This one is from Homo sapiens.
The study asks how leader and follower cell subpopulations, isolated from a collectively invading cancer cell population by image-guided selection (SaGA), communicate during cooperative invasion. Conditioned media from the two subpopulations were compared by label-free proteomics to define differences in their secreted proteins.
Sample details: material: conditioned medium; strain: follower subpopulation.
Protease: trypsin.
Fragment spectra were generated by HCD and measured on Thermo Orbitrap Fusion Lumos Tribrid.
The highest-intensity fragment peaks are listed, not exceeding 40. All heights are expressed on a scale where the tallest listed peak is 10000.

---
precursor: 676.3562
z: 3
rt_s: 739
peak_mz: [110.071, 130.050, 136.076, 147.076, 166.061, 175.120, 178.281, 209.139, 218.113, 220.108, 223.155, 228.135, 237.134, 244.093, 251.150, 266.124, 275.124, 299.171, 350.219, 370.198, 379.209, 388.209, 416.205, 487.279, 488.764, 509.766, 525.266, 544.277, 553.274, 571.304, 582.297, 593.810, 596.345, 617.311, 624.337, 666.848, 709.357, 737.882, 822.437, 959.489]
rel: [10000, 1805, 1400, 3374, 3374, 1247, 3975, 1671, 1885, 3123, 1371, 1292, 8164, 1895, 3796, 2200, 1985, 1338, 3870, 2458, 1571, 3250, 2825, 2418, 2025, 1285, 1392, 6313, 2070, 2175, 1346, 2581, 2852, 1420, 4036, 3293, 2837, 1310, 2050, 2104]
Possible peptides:
* VHIHHPPEASVQIHQVAQ, 0.99
Modified residues: none
Monoisotopic mass: 2026.0497 Da
Precursor mass error: -1.4 ppm
Explained intensity: 69%
Bond coverage: 10 of 17
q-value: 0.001
Protein's organism: Homo sapiens
Precursor neutral mass: 2026.047 Da
Termini: one end was not made by the enzyme
Order not shown by the fragments: V1-H2, P6-A9, V11-Q12, H14-V16
Annotation:
imm(H)	110.071
b2	237.134
b10-H2O 2+	544.277
b5	624.337
b3	350.219
int(HI)	251.150
y1	147.076
b12 2+	666.848
int(HIH)	388.209
a5	596.345
b11-H2O 2+	593.810
b4	487.279
int(HQ)	266.124
b10 2+	553.274
int(HH)	275.124
y2	218.113
y1-NH3	130.050
a2	209.139
int(QIH)	379.209
int(HIHH)	525.266
int(HI-CO)	223.155
y5	582.297
y3-H2O	299.171
int(VQ)	228.135
b9 2+	509.766